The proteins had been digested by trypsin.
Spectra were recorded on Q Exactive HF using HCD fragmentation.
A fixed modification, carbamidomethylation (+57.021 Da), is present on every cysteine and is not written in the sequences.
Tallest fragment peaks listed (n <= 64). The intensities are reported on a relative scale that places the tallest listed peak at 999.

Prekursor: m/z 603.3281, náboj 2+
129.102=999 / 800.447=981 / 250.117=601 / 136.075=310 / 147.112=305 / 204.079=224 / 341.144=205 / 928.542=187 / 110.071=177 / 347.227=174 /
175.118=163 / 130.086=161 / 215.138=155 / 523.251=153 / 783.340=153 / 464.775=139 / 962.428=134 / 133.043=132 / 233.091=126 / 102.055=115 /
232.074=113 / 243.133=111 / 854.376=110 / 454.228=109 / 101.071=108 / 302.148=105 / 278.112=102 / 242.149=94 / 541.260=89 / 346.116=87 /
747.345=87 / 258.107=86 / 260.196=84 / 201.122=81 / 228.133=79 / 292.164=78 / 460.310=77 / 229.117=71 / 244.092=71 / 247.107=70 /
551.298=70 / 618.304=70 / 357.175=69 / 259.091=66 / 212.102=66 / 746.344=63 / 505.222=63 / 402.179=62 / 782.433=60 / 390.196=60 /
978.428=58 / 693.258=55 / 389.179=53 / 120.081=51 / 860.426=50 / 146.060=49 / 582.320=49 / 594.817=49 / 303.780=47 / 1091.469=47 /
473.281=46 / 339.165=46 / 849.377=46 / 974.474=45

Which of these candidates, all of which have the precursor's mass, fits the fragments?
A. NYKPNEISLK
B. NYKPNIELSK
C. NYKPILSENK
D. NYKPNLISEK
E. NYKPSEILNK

NYKPNEISLK, candidate A.

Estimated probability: 99%
Fragment matches:
E immonium: 102.055
y1-H2O: 129.102
y1-NH3: 130.086
Y immonium: 136.075
y1: 147.112
a2: 250.117
y2: 260.196
b2: 278.112
internal NEI-H2O: 339.165
internal PNE: 341.144
y3: 347.227
internal NEI: 357.175
b3-NH3: 389.179
internal PNEI: 454.228
y4: 460.310
y8++: 464.775
internal PNEIS: 541.260
parent-NH3++: 594.817
b6: 746.344
y7-H2O: 782.433
y7: 800.447
y8: 928.542